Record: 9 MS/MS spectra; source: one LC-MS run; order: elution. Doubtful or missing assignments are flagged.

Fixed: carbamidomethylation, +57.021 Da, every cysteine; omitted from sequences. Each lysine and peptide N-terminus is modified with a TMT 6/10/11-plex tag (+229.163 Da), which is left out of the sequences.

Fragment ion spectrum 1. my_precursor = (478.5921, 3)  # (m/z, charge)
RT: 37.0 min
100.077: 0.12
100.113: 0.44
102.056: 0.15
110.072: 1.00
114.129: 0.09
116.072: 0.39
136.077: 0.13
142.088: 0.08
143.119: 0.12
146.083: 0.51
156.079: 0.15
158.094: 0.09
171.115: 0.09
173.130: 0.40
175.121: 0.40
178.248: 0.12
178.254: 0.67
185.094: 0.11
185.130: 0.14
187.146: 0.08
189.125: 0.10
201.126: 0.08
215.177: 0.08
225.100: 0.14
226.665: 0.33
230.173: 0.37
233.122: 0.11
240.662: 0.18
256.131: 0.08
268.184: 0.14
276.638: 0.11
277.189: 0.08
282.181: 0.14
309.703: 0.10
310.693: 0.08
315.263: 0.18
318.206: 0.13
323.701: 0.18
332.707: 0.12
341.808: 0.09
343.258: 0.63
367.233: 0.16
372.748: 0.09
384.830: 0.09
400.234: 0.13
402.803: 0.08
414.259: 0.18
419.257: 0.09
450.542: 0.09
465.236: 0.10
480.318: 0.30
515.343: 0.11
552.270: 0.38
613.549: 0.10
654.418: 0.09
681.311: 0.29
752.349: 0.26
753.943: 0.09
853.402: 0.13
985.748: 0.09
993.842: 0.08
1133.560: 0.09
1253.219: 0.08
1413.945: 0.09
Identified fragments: 175.121: y1; 465.236: y3; 233.122: y3++; 552.270: y4; 276.638: y4++; 681.311: y5; 752.349: y6; 853.402: y7; 343.258: b1; 480.318: b2; 240.662: b2++; 158.094: y1-NH3; 282.181: b3-H2O++; 332.707: b4-H2O++; 315.263: a1; 102.056: E immonium; 110.072: H immonium; 230.173: cleaved tag
Proposed peptide: LHTTAESH[Oxidation]HR
Assignment confidence: 40%
Other possibilities: LHTTAESHH[Oxidation]R, probability 35%
Positional isomers that this scan does not fully resolve.

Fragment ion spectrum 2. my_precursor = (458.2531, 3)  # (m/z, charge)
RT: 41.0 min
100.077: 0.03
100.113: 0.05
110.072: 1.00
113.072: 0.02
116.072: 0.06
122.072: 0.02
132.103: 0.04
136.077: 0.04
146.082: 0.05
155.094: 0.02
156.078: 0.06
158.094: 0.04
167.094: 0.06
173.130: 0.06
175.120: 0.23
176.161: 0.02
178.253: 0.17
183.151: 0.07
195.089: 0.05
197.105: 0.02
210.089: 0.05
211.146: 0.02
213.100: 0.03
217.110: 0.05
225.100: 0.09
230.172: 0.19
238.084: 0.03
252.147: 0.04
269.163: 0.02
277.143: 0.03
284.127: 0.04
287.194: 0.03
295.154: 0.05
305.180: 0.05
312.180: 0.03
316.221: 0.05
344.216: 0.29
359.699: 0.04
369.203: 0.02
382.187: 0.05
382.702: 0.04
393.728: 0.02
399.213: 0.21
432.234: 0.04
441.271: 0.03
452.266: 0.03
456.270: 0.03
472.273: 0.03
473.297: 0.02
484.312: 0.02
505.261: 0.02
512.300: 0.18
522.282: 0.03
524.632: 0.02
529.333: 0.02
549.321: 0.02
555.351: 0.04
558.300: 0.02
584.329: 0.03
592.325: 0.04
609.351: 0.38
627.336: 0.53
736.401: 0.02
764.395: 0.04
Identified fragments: 175.120: y1; 312.180: y2; 399.213: y3; 609.351: y5; 305.180: y5++; 344.216: b1; 441.271: b2; 627.336: b4; 764.395: b5; 382.702: b5++; 158.094: y1-NH3; 295.154: y2-NH3; 382.187: y3-NH3; 592.325: y5-NH3; 522.282: b8-H2O++; 316.221: a1; 484.312: a3; 736.401: a5; 183.151: internal-PL-CO; 197.105: internal-SH-CO; 211.146: internal-PL; 225.100: internal-SH; 284.127: internal-PAD; 110.072: H immonium; 230.172: cleaved tag
Proposed peptide: NPADHPLSHR
Assignment confidence: 99%

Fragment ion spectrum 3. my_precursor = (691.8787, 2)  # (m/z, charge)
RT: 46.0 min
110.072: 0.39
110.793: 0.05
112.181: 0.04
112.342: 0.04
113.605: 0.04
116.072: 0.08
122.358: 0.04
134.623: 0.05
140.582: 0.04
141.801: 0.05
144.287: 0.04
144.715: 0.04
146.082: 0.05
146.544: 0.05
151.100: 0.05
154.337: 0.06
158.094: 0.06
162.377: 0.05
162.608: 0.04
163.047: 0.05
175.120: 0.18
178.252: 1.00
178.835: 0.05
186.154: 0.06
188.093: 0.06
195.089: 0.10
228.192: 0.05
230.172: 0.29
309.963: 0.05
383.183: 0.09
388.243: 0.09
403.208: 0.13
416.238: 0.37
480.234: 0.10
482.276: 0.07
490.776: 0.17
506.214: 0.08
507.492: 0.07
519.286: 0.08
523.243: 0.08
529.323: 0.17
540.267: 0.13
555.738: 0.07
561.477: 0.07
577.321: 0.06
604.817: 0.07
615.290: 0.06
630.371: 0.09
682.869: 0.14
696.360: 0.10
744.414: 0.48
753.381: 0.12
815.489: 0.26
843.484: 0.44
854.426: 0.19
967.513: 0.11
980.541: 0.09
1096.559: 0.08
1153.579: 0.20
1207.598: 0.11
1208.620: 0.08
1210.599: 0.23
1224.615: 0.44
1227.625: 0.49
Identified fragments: 175.120: y1; 403.208: y4; 540.267: y5; 696.360: y7; 753.381: y8; 854.426: y9; 967.513: y10; 1096.559: y11; 416.238: b2; 529.323: b3; 630.371: b4; 744.414: b6; 843.484: b7; 980.541: b8; 490.776: b8++; 519.286: b9++; 604.817: b11++; 158.094: y1-NH3; 523.243: y5-NH3; 388.243: a2; 815.489: a7; 682.869: p-H2O++; 195.089: internal-HG; 110.072: H immonium; 230.172: cleaved tag
Proposed peptide: GEITGGVHGGNR
Assignment confidence: 99%

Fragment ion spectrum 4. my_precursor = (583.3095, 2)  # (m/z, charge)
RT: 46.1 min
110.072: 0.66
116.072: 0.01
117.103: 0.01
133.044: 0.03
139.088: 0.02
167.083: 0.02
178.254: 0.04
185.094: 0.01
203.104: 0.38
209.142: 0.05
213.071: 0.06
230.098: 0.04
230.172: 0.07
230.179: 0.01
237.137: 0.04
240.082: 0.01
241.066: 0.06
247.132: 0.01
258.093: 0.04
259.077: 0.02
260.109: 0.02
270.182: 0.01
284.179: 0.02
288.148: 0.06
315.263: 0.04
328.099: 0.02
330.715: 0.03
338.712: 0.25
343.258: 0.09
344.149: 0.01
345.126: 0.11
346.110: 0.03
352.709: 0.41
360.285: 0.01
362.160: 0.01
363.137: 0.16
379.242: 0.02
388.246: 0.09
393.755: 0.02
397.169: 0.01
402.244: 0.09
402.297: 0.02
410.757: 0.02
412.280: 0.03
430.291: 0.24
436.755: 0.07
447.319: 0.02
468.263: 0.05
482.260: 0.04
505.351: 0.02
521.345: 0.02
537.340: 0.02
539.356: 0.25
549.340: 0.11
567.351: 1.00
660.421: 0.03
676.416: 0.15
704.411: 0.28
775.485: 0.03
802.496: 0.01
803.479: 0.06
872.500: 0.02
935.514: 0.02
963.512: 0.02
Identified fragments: 203.104: y2; 363.137: y3; 343.258: b1; 430.291: b2; 567.351: b3; 704.411: b4; 352.709: b4++; 803.479: b5; 402.244: b5++; 963.512: b6; 482.260: b6++; 185.094: y2-H2O; 345.126: y3-H2O; 412.280: b2-H2O; 549.340: b3-H2O; 315.263: a1; 402.297: a2; 539.356: a3; 676.416: a4; 775.485: a5; 935.514: a6; 209.142: internal-HV-CO; 230.098: internal-CP-CO; 237.137: internal-HV; 258.093: internal-CP; 260.109: internal-VC; 344.149: internal-SHH-H2O; 362.160: internal-SHH; 397.169: internal-HVC; 110.072: H immonium; 133.044: C(cam) immonium; 230.172: cleaved tag
Proposed peptide: LSHHVCPS
Assignment confidence: 98%

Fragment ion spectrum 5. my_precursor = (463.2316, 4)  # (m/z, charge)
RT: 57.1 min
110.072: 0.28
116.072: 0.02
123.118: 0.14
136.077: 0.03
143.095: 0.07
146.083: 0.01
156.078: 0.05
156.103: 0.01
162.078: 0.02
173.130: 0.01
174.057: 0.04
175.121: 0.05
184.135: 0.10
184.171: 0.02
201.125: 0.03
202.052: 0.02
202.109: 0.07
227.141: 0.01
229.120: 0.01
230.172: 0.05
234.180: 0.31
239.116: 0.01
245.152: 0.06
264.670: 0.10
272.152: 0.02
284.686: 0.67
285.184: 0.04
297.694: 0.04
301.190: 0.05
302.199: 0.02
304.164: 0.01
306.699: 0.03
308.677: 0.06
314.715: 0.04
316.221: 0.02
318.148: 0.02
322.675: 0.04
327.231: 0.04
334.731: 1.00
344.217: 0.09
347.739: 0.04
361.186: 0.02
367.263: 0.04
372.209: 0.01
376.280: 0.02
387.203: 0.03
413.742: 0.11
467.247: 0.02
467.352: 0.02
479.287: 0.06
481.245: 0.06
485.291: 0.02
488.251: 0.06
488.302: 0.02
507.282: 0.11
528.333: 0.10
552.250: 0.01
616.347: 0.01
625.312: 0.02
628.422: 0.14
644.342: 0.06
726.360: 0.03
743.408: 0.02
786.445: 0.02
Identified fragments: 175.121: y1; 304.164: y2; 552.250: y4; 344.217: b1; 507.282: b2; 644.342: b3; 322.675: b3++; 743.408: b4; 372.209: b4++; 481.245: b5++; 387.203: y3-CH4SO; 488.251: y4-CH4SO; 625.312: y5-CH4SO; 726.360: y6-CH4SO; 316.221: a1; 479.287: a2; 616.347: a3; 110.072: H immonium; 136.077: Y immonium; 230.172: cleaved tag
Proposed peptide: NYHVW[Dioxidation]VTHTM[Oxidation]ER
Assignment confidence: 75%

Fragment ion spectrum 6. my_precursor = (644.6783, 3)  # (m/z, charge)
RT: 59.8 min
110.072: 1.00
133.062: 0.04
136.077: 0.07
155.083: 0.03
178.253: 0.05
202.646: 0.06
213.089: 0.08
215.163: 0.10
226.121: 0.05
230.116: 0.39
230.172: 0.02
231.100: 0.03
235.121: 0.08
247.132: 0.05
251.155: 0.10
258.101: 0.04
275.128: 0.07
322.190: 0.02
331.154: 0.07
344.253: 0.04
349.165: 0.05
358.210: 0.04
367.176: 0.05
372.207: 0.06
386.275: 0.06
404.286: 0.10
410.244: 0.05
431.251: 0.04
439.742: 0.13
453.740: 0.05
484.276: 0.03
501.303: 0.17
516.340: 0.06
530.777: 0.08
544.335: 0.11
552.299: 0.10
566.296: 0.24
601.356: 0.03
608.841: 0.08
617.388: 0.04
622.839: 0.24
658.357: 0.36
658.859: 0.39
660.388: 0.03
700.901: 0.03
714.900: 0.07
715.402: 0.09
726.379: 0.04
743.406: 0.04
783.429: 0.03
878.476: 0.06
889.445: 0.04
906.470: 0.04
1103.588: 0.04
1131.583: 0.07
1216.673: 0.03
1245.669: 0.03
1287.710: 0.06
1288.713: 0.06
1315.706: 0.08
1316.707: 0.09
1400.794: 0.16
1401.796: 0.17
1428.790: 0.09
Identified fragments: 133.062: y1; 230.116: y2; 367.176: y3; 386.275: b1; 501.303: b2; 251.155: b2++; 743.406: b4; 372.207: b4++; 906.470: b5; 453.740: b5++; 530.777: b7++; 1131.583: b8; 566.296: b8++; 622.839: b9++; 1315.706: b10; 658.357: b10++; 1428.790: b11; 714.900: b11++; 783.429: b12++; 213.089: y2-NH3; 349.165: y3-H2O; 484.276: b2-NH3; 726.379: b4-NH3; 889.445: b5-NH3; 878.476: a5; 1103.588: a8; 1287.710: a10; 1400.794: a11; 155.083: internal-PG; 226.121: internal-PGA; 235.121: internal-HP; 247.132: internal-HH-CO; 275.128: internal-HH; 322.190: internal-AIH; 410.244: internal-PGAIA; 110.072: H immonium; 136.077: Y immonium; 230.172: cleaved tag; 658.859: b10++ 13C; 715.402: b11++ 13C; 1288.713: a10 13C; 1316.707: b10 13C; 1401.796: a11 13C
Proposed peptide: RDQNYPGAIAIHHPN
Assignment confidence: 99%

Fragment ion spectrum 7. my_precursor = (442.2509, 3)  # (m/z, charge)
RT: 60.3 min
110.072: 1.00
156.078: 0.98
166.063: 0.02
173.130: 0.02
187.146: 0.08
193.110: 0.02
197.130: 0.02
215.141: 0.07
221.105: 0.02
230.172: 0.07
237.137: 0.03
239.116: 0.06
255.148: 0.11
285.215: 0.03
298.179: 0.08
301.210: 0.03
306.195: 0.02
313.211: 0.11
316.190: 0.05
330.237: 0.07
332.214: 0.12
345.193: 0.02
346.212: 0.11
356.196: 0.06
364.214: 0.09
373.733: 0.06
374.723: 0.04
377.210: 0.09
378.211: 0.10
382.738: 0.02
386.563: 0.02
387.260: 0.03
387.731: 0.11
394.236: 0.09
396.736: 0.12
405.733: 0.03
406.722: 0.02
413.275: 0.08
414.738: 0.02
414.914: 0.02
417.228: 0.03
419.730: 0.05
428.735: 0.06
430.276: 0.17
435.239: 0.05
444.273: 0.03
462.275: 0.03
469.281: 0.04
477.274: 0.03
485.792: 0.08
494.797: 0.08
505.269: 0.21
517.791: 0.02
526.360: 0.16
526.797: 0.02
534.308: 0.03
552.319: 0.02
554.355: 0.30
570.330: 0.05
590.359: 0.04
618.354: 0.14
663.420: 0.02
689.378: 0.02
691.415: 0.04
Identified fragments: 156.078: y1; 255.148: y2; 356.196: y3; 469.281: y4; 570.330: y5; 377.210: b1; 505.269: b2; 618.354: b3; 378.211: b4++; 428.735: b5++; 237.137: y2-H2O; 552.319: y5-H2O; 689.378: y6-H2O; 345.193: y6-H2O++; 554.355: b3-CH4SO; 691.415: b4-CH4SO; 419.730: b5-H2O++; 526.797: b7-H2O++; 477.274: a2; 590.359: a3; 187.146: internal-TL-CO; 197.130: internal-TL-H2O; 215.141: internal-TL; 221.105: internal-HT-H2O; 239.116: internal-HT; 298.179: internal-TLT-H2O; 316.190: internal-TLT; 110.072: H immonium; 230.172: cleaved tag
Proposed peptide: M[Oxidation]QLHTLTVH
Assignment confidence: 99%

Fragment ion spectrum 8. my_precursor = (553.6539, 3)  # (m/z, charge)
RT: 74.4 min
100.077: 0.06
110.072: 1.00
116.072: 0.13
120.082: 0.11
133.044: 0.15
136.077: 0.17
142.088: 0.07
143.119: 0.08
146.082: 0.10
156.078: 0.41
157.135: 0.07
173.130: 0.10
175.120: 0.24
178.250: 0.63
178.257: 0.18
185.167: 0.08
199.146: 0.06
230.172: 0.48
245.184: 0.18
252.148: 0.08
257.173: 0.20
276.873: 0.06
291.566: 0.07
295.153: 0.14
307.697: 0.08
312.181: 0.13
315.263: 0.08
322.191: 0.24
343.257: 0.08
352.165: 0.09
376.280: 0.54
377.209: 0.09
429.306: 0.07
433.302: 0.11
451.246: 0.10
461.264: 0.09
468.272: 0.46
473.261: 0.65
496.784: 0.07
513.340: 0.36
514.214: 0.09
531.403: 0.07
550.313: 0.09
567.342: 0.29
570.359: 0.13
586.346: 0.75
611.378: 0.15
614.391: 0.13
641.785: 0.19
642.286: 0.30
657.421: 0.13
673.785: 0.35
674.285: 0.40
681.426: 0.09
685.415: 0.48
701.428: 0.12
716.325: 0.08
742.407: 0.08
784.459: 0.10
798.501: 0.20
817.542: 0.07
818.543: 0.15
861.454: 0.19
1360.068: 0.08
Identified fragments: 376.280: y1; 513.340: y2; 257.173: y2++; 614.391: y3; 307.697: y3++; 701.428: y4; 861.454: y5; 473.261: b3; 586.346: b4; 685.415: b5; 798.501: b6; 657.421: a5; 110.072: H immonium; 133.044: C(cam) immonium; 230.172: cleaved tag
Proposed peptide: GADLVLCSTHK
Assignment confidence: 99%

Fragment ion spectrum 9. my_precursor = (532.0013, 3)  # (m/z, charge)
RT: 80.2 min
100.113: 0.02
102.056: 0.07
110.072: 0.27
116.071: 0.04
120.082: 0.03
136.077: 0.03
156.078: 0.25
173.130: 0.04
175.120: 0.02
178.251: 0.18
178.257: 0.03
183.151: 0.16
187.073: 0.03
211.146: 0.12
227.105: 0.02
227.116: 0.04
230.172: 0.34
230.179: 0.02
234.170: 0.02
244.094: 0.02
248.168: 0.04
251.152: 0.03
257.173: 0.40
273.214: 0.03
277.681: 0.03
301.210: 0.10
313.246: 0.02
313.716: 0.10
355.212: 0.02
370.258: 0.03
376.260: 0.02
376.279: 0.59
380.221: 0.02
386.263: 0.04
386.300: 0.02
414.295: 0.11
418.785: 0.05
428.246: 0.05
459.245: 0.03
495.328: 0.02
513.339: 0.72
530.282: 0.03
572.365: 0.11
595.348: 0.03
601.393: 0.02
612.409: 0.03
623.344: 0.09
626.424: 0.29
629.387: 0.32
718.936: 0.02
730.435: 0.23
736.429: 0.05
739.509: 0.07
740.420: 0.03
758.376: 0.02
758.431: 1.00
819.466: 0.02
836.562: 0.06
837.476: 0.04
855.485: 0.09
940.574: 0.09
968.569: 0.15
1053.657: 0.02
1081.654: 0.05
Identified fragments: 376.279: y1; 513.339: y2; 257.173: y2++; 626.424: y3; 313.716: y3++; 739.509: y4; 370.258: y4++; 836.562: y5; 418.785: y5++; 301.210: b1; 414.295: b2; 572.365: b4; 629.387: b5; 758.431: b6; 855.485: b7; 968.569: b8; 1081.654: b9; 495.328: y2-H2O; 740.420: b6-H2O; 837.476: b7-H2O; 273.214: a1; 386.300: a2; 601.393: a5; 730.435: a6; 940.574: a8; 1053.657: a9; 183.151: internal-PL-CO; 187.073: internal-GE; 211.146: internal-PL; 227.105: internal-EP; 244.094: internal-GGE; 251.152: internal-LH; 102.056: E immonium; 110.072: H immonium; 230.172: cleaved tag
Proposed peptide: ALTGGEPLLHK
Assignment confidence: 99%

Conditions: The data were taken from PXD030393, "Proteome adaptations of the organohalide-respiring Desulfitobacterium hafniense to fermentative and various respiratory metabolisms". Sample from Desulfitobacterium hafniense DCB-2. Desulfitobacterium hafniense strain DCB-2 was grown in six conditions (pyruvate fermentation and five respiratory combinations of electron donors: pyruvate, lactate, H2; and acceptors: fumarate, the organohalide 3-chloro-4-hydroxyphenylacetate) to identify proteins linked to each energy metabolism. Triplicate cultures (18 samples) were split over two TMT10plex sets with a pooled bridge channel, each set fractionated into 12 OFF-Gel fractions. The sample: strain: DCB-2; material: cells; extract: OFF-Gel peptide fraction; fraction: 10. Peptides were generated by digestion with trypsin. Instrument: Orbitrap Fusion Lumos; fragmentation: HCD.